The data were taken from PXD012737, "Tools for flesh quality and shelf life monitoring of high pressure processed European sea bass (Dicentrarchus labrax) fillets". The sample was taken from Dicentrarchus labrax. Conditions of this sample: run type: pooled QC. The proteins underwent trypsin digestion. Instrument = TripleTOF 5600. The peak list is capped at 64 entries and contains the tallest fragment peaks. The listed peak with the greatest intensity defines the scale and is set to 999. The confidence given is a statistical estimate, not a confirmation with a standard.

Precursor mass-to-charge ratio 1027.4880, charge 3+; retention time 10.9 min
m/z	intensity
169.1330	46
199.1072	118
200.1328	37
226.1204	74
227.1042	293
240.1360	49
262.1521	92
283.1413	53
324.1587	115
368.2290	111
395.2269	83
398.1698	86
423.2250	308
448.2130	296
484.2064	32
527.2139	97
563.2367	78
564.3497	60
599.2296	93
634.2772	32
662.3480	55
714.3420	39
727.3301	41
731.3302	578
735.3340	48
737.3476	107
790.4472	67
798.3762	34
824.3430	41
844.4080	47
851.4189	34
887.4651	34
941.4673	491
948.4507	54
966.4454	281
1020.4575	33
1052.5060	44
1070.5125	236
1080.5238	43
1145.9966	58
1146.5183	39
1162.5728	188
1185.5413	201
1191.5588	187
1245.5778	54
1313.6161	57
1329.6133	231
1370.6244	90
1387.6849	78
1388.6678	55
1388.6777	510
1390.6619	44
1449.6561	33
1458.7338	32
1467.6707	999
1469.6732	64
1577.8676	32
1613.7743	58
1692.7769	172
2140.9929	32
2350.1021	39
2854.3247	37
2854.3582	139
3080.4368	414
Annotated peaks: 199.1072: a2 | 226.1204: int. PQ | 227.1042: b2 | 240.1360: int. PAA | 262.1521: y2 | 283.1413: int. QPG | 324.1587: b3 | 368.2290: int. PAAK | 395.2269: a4 | 398.1698: int. PGQD | 423.2250: b4 | 448.2130: y4 | 484.2064: int. PEGEA | 563.2367: y5 | 564.3497: int. PVPAAK | 599.2296: int. PEGEAD | 634.2772: y6 | 662.3480: b7 | 731.3302: y7 | 790.4472: b8 | 798.3762: y15++ | 844.4080: y8 | 941.4673: y9 | 948.4507: b19++ | 1052.5060: y10-H2O | 1070.5125: y10 | 1145.9966: y22++ | 1185.5413: y11 | 1245.5778: y24++ | 1313.6161: y12 | 1329.6133: y26++ | 1370.6244: y13 | 1388.6678: b14 | 1449.6561: y14-H2O | 1467.6707: y14 | 1613.7743: b16 | 1692.7769: y16 | 2350.1021: b23 | 2854.3582: y28 | 3080.4368: p
Best candidate: PEPVPAAKPEGEADPQPGQDEPLPADGESR
P(correct): 99%
Modified residues: none
Chemical formula: C131H202N36O50
Monoisotopic mass: 3079.4371 Da
Mass error: +1.7 ppm
Intensity explained: 74%
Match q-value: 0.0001
Protein match: Myosin-binding protein C, fast-type (mybpc2b, A0A8C4ESW7)
Location: 2-31
Organism: Dicentrarchus labrax
Precursor neutral mass: 3079.442 Da